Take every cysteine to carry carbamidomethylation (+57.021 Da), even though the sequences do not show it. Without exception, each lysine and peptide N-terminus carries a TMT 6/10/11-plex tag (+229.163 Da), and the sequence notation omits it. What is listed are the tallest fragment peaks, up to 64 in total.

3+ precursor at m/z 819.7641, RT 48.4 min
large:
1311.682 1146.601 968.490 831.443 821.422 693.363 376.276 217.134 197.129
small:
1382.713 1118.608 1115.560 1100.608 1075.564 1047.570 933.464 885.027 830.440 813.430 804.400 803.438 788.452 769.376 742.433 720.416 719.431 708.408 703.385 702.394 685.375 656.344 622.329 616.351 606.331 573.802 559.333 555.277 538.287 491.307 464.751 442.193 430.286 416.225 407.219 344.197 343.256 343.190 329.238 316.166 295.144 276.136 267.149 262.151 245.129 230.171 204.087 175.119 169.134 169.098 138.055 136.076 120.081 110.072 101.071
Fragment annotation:
- y1 +K, 376.276
- y2 +D, 491.307
- y3 +D, 606.331
- y4 +S, 693.363
- y5 +Q, 821.422
- y6 +F, 968.490
- y7 +F, 1115.560
- y9 +PV, 1311.682
- y9++, 656.344
- y10 +A, 1382.713
- b1 +V, 329.238
- b2 +T, 430.286
- b3 +E, 559.333
- b4 +G, 616.351
- b5 +S, 703.385
- b6 +Q, 831.443
- b8 +PF, 1075.564
- b9 +A, 1146.601
- y5-NH3, 804.400
- b5-H2O, 685.375
- b6-H2O, 813.430
- a8, 1047.570
- a9, 1118.608
- int. AP, 169.098
- int. PV-CO, 169.134
- int. PV, 197.129
- int. PF-CO, 217.134
- int. PF, 245.129
- int. FF-CO, 267.149
- int. FQ, 276.136
- int. FF, 295.144
- int. PFA, 316.166
- int. PVF, 344.197
- immonium Q, 101.071
- immonium F, 120.081
- intact tag, 230.171
Putative IDs:
* VTEGSQPFAPVFFQSDDK | secure, 99%
Formula: C107[13C]8H171N23[15N]2O34
Calculated mass: 2456.2629 Da
Share of listed intensity explained: 78%
Backbone bonds with an ion: 15 of 17
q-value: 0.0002
Protein: Microtubule-associated protein 2 (Map2, P15146)
Protein positions: 334-351
Residues whose order the peaks leave open: P7-F8, P10-V11

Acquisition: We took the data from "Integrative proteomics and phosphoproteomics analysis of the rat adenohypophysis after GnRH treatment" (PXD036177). organism=Rattus norvegicus. Sample details: material: adenohypophysis; multiplexed conditions: negative control and GnRH (gonadorelin) treated. Digestion protease: trypsin. Acquired on Q Exactive HF with HCD.